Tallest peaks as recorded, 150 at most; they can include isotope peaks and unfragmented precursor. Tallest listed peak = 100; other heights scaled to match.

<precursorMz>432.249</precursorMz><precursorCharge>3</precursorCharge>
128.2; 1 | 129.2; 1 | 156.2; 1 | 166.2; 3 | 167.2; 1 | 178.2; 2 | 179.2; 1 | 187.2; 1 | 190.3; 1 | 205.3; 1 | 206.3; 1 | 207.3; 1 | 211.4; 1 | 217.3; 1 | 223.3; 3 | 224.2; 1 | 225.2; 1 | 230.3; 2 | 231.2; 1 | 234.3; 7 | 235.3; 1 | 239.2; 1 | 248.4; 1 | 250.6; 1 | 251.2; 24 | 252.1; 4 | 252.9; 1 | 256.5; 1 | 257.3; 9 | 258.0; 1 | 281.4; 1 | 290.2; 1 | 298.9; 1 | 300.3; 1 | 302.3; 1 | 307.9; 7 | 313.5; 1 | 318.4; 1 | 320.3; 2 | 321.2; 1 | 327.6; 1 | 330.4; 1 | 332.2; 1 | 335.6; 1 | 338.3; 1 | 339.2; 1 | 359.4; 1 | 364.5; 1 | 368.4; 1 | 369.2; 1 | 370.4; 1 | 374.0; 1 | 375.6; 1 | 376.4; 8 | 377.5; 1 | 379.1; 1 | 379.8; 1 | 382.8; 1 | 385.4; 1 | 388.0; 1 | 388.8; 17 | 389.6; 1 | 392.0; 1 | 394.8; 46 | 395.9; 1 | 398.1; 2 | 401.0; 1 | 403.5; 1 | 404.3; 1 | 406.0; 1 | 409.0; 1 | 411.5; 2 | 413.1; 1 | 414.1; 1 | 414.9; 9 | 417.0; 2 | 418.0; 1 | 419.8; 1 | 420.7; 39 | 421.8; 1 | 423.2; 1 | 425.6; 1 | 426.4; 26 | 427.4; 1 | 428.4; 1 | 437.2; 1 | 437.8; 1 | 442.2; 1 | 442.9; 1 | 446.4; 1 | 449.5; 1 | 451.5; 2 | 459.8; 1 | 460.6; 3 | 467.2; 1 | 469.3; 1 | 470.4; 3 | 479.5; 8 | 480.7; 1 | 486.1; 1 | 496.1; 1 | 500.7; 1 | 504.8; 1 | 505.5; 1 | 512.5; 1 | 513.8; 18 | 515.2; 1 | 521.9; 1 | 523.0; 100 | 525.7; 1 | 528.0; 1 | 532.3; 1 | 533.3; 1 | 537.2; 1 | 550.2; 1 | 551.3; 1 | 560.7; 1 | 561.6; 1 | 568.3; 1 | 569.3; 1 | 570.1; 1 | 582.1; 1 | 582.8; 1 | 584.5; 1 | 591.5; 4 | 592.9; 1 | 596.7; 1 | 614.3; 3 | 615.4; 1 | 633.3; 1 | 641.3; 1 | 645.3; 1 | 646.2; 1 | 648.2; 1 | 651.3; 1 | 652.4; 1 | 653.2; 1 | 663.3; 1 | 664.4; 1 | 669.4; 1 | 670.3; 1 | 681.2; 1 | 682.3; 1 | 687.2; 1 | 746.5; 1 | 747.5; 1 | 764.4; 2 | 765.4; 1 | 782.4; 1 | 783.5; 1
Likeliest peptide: LHSETITHK[+229.1629], probability 99%
Mods: a TMT 6/10/11-plex tag on K9; Chemical formula: C54[13C]4H96N15[15N]O17; Taxon: Paratrimastix pyriformis
Annotation:
223.3 a2
251.2 b2
257.3 y2 2+
307.9 y3 2+
376.4 y1
377.5 y1 13C
388.8 y8-H2O 3+
394.8 y8 3+
414.9 y5 2+
426.4 precursor-H2O 3+
451.5 b8-H2O 2+
460.6 b8 2+
470.4 y6-H2O 2+
479.5 y6 2+
523.0 y7 2+
591.5 y8 2+
614.3 y3
615.4 y3 13C

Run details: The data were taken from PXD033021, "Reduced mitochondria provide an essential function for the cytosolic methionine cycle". Organism(s): Paratrimastix pyriformis. The sample: material: cells; tmt channels: differential centrifugation subcellular fractions (LOPIT). Digestion enzyme: trypsin. MS/MS on Orbitrap Fusion, fragmentation by CID. Fragments were measured at unit resolution, so match them within 0.5 m/z.